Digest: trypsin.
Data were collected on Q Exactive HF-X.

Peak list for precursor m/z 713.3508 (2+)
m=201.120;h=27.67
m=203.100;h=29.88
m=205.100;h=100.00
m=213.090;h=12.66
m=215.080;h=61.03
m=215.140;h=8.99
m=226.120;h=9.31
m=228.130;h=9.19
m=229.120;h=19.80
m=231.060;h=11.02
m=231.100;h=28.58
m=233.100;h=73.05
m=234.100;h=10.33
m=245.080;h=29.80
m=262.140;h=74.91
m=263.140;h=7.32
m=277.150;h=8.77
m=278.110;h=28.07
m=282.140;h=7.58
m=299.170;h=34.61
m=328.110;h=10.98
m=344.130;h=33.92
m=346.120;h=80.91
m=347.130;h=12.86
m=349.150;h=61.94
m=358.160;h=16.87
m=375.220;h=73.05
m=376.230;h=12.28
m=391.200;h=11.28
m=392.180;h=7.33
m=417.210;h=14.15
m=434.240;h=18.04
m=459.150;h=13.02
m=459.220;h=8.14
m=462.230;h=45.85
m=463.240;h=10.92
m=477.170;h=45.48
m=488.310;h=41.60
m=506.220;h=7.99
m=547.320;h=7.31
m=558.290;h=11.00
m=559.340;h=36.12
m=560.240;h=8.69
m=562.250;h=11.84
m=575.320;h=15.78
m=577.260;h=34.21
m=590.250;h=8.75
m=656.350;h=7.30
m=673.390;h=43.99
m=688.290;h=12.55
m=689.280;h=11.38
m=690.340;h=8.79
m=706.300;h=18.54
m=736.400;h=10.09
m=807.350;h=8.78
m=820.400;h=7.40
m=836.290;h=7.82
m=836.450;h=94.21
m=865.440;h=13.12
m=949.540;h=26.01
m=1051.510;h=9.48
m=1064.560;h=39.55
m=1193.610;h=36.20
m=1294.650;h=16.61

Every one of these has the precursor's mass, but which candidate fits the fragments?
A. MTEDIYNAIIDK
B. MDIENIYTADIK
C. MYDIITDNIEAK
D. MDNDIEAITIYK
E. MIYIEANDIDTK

MTEDIYNAIIDK (A). b and y ion matches: 13 for A, 2 for B, 1 for C, 1 for D and 1 for E.

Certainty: confident
Explained peaks: 262.140 (y2), 375.220 (y3), 488.310 (y4), 559.340 (y5), 673.390 (y6), 836.450 (y7), 949.540 (y8), 1064.560 (y9), 1193.610 (y10), 1294.650 (y11), 233.100 (b2), 477.170 (b4), 590.250 (b5), 656.350 (y6-NH3), 344.130 (b3-H2O), 459.150 (b4-H2O), 205.100 (a2), 229.120 (int. DI), 231.100 (int. TE), 299.170 (int. NAI), 349.150 (int. YNA), 358.160 (int. EDI), 391.200 (int. IYN), 392.180 (int. DIY)